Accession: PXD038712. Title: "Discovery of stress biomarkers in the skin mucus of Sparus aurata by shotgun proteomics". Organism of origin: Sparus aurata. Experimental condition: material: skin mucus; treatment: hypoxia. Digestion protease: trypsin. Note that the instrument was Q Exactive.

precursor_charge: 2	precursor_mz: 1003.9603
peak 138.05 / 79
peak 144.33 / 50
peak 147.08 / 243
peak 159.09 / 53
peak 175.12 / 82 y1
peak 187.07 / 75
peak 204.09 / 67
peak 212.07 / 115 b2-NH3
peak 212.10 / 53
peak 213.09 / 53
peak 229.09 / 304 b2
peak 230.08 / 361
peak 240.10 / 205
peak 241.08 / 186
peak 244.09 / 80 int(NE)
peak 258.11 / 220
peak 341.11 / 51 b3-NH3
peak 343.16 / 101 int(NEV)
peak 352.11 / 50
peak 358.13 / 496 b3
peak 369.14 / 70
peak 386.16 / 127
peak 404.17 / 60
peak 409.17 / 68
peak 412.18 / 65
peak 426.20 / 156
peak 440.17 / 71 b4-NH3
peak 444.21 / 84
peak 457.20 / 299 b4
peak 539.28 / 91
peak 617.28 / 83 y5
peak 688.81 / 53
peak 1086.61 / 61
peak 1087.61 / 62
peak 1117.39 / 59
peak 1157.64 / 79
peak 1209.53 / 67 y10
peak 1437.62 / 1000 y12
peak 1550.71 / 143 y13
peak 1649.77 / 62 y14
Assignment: NNEVIPMTNEFTPESER [fairly confident, 90%]
Elemental formula: C84H131N23O32S; Calculated mass: 2005.9051 Da; Intensity explained: 52%; Protein match: Protein phosphatase, Mg2+/Mn2+ dependent, 1J (ppm1j, A0A671YT47); Residues: 288-304; Organism: Sparus aurata; Measured neutral mass: 2005.906 Da